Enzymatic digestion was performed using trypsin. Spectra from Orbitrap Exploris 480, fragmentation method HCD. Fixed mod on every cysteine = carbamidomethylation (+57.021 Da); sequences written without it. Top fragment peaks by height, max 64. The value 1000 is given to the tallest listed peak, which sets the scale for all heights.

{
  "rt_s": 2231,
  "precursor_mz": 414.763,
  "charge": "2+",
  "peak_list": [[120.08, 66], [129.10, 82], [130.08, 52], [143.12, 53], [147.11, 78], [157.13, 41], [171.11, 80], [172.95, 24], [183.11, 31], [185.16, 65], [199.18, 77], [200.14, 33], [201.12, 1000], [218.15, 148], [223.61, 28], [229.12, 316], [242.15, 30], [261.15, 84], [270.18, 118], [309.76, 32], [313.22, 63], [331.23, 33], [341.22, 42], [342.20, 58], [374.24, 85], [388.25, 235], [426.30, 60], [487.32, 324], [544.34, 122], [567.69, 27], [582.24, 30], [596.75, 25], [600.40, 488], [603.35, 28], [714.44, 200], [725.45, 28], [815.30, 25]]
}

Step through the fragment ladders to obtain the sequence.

The precursor is at m/z 414.763, its charge is 2+, and its neutral mass is 827.511 Da.

For the y series, read from the C-terminus and start from water plus a proton (19.018):
y1 147.11: +128.09 = K
y2 218.15: +71.04 = A
y3 331.23: +113.08 = L/I
y4 388.25: +57.02 = G
y5 487.32: +99.07 = V
y6 600.40: +113.08 = L/I
Remainder from the last y ion to MH+: 228.12 = tentatively D + L/I, or E + V, order unknown

b series | from N-terminus | start H+ (1.007):
b2 229.12: +228.11 = tentatively D + L/I, or E + V, or M + P, order unknown
b3 342.20: +113.08 = L/I

Combined: [228.11 Da]LVGLAK. These steps give only the mass of each gap. Read L as L or I.

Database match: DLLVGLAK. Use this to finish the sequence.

228.11 Da is DL, whose residues add up to 228.111.
Total: 827.512 Da calculated, 827.511 Da from the precursor.

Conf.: 99%
Fragment assignments: y1-H2O at 129.10 | y1-NH3 at 130.08 | int GL-CO at 143.12 | y1 at 147.11 | int GL at 171.11 | y2-H2O at 200.14 | a2 at 201.12 | y2 at 218.15 | b2 at 229.12 | int GLA at 242.15 | int LVG at 270.18 | y3-H2O at 313.22 | y3 at 331.23 | int VGLA at 341.22 | b3 at 342.20 | y4 at 388.25 | y5 at 487.32 | y6 at 600.40